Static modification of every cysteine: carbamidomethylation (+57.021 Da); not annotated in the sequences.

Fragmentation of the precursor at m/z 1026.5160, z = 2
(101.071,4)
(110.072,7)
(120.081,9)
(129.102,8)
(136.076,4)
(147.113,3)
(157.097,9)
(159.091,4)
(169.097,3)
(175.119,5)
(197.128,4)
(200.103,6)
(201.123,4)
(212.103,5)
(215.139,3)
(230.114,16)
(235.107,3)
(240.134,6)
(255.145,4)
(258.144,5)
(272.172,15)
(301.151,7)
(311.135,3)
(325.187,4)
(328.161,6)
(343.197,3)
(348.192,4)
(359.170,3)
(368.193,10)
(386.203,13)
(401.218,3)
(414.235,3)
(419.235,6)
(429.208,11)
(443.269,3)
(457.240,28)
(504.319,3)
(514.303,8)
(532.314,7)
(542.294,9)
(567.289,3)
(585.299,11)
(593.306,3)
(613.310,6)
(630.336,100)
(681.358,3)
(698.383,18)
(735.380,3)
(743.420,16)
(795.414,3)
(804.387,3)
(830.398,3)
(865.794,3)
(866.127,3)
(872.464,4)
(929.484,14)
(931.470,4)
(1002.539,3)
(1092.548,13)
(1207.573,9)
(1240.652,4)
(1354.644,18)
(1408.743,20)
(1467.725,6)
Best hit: (+43.01)-LTQAQIFDYGEIPNFPR
Probability correct: 99%
Modified residues: carbamylation on the N-terminus | Molecular formula: C94H138N24O28 | Monoisotopic mass: 2051.0112 Da | Error: +3.0 ppm | Share of listed intensity explained: 76% | Backbone bonds with an ion: 15 of 16 | From protein: Purine nucleoside phosphorylase (PNP, P00491) | Organism: Homo sapiens | Neutral mass: 2051.017 Da
Peak assignments: 101.071 = Imm-Q; 120.081 = Imm-F; 129.102 = a1; 136.076 = Imm-Y; 157.097 = b1; 175.119 = y1; 200.103 = int(QA); 212.103 = int(PN); 230.114 = int(TQ); 240.134 = b2-H2O; 255.145 = y2-NH3; 258.144 = b2; 272.172 = y2; 301.151 = int(TQA); 325.187 = int(IPN); 328.161 = int(QAQ); 359.170 = int(PNF); 368.193 = b3-H2O; 386.203 = b3; 419.235 = y3; 429.208 = int(TQAQ); 457.240 = b4; 567.289 = b5-H2O; 585.299 = b5; 613.310 = y5-NH3; 630.336 = y5; 681.358 = b6-NH3; 698.383 = b6; 743.420 = y6; 872.464 = y7; 929.484 = y8; 1092.548 = y9; 1207.573 = y10; 1354.644 = y11; 1467.725 = y12

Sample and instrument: Sample origin: Homo sapiens. Experimental condition: material: cell line; strain: SNU119. Protease used: trypsin. Dissociation method: HCD.